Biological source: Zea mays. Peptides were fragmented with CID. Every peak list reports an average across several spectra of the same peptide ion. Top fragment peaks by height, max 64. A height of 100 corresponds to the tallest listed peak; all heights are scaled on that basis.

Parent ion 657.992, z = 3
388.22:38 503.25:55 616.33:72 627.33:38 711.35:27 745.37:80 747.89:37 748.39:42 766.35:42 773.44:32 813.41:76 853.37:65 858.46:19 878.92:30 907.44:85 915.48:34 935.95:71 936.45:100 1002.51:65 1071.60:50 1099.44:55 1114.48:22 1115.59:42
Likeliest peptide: TGGMMLEHISGLEIDNVR [99%]
Mods: none
Monoisotopic mass: 1970.9554 Da
Matched intensity: 74%
Fragment assignments: {"388.22": "y3", "503.25": "y4", "616.33": "y5", "745.37": "y6", "747.89": "y13++", "748.39": "y13++ isotope", "813.41": "y14++", "858.46": "y7", "878.92": "y15++", "907.44": "y16++", "915.48": "y8", "935.95": "y17++", "936.45": "y17++ isotope", "1002.51": "y9", "1114.48": "b11", "1115.59": "y10"}